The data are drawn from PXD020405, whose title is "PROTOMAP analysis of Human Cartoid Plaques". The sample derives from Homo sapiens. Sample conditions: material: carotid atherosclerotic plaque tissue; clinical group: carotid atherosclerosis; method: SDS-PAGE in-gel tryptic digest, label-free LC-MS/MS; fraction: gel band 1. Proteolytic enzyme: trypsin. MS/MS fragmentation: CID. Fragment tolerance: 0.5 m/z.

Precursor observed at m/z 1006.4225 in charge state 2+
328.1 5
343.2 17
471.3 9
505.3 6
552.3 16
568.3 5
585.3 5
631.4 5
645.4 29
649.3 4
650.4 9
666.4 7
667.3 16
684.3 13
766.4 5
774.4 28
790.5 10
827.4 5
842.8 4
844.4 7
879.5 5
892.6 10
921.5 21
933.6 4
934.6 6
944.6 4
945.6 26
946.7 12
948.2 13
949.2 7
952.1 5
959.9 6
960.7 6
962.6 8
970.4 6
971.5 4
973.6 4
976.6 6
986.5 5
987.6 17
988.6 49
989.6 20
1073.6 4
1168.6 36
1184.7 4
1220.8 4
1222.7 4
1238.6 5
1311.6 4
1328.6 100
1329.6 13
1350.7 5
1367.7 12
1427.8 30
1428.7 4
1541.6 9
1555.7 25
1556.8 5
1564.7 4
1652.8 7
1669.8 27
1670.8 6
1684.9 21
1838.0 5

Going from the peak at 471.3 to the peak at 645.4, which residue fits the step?
The gap amounts to 174.1; the matching residue is cysteine (C) with propionamide at residue mass 174.0.

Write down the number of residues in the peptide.
16 amino acid residues.

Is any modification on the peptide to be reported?
Yes (carbamidomethylation on C7, carbamidomethylation on C8 and propionamide on C12).

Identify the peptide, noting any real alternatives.
NNVEQVC(+57.02)C(+57.02)SFEC(+71.04)QPAR [0.90]

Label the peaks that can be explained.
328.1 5 b3
343.2 17 y3
471.3 9 y4
505.3 6 ?
552.3 16 ?
568.3 5 b5-NH3
585.3 5 b5
631.4 5 ?
645.4 29 y5
649.3 4 ?
650.4 9 ?
666.4 7 b6-H2O
667.3 16 b6-NH3
684.3 13 b6
766.4 5 ?
774.4 28 y6
790.5 10 ?
827.4 5 b7-NH3
842.8 4 y13(2+)
844.4 7 b7
879.5 5 ?
892.6 10 y14(2+)
921.5 21 y7
933.6 4 ?
934.6 6 ?
944.6 4 ?
945.6 26 ?
946.7 12 ?
948.2 13 ?
949.2 7 ?
952.1 5 ?
959.9 6 ?
960.7 6 ?
962.6 8 ?
970.4 6 ?
971.5 4 ?
973.6 4 ?
976.6 6 ?
986.5 5 b8-H2O
987.6 17 b8-NH3
988.6 49 ?
989.6 20 ?
1073.6 4 b9-H2O
1168.6 36 y9
1184.7 4 ?
1220.8 4 ?
1222.7 4 ?
1238.6 5 b10
1311.6 4 y10-NH3
1328.6 100 y10
1329.6 13 y10 M+1
1350.7 5 b11-NH3
1367.7 12 b11
1427.8 30 y11
1428.7 4 y11 M+1
1541.6 9 b12
1555.7 25 y12
1556.8 5 y12 M+1
1564.7 4 ?
1652.8 7 b13-NH3
1669.8 27 b13
1670.8 6 b13 M+1
1684.9 21 y13
1838.0 5 b15

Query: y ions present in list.
y3, y4, y5, y6, y7, y9, y10, y11, y12, y13 and y14.

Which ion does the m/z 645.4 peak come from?
Peak m/z 645.4 -> y5: the last 5 residues (CQPAR), charge 1+.

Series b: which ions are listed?
b3, b5, b6, b7, b10, b11, b12, b13 and b15.

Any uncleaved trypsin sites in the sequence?
None were missed.